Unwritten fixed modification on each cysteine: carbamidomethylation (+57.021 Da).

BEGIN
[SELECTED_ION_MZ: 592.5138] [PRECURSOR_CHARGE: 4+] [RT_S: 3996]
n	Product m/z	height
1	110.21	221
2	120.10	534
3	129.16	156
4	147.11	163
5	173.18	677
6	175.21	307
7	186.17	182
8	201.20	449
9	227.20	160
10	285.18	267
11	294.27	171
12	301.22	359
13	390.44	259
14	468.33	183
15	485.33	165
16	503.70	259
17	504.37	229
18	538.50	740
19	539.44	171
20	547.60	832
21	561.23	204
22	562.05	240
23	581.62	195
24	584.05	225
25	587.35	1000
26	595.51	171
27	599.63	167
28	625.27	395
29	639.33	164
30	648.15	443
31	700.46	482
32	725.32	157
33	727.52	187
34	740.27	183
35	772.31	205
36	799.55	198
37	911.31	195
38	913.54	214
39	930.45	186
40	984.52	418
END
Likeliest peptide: HFIDHEINSIQNFM[Oxidation]SEDM[Oxidation]K
Confidence in the match: 0.99
Could also be: -
Molecular formula: C101H151N27O35S2
Monoisotopic mass: 2366.0307 Da
Backbone bonds with an ion: 9 of 18
Order taken from the database: H1-F2, I3-E6, I7-N8, I10-N12, S15-D17
Ions assigned:
110.21: imm(H)
120.10: imm(F)
129.16: y1-H2O
147.11: y1
285.18: b2
294.27: y2
390.44: b6^2
485.33: a4
503.70: b8^2
538.50: y4 or b9-H2O^2
547.60: b9^2
581.62: y9^2 or b14^3
625.27: y5
725.32: b12^2
772.31: y6

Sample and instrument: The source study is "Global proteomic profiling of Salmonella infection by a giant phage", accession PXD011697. Sample conditions: organism: Salmonella enterica serovar Typhimurium; material: cells; medium: M9CA medium with glucose. Proteolysis was carried out with trypsin. The spectra were recorded on Orbitrap Fusion Lumos. Fragment tolerance: 0.5 m/z.